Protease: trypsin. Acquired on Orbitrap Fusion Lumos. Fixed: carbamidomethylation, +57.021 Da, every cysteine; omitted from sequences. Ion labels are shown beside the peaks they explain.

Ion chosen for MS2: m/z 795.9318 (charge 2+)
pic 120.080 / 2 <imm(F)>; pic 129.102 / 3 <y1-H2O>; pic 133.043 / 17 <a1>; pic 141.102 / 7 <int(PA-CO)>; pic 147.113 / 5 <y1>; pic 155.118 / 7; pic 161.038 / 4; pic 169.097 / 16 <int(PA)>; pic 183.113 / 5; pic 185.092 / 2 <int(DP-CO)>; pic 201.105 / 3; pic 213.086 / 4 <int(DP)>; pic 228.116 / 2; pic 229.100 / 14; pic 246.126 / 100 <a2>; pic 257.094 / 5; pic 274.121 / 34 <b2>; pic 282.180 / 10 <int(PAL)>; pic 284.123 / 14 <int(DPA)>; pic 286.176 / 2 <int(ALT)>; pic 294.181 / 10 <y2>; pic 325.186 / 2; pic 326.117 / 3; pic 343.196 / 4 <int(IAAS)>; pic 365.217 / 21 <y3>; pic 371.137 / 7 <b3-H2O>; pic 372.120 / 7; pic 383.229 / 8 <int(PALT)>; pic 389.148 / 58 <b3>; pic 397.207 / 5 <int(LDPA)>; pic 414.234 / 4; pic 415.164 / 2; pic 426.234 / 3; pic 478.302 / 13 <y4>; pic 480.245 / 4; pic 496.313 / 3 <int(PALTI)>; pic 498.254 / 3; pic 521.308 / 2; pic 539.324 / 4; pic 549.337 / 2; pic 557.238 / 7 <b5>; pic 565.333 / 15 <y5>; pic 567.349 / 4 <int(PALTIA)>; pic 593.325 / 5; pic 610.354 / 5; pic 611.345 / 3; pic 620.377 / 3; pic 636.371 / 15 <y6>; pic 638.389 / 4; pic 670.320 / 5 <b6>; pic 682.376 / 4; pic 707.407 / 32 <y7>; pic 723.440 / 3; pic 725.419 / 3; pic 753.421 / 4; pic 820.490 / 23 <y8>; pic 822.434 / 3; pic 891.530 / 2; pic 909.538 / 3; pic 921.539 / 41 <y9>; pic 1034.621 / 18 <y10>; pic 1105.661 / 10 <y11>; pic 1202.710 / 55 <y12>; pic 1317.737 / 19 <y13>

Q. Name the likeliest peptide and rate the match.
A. CLDPALTIAASLAFK (prob. 99%)

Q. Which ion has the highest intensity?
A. The peak at m/z 246.126 is a2: the first 2 residues (CL), charge 1+, minus CO.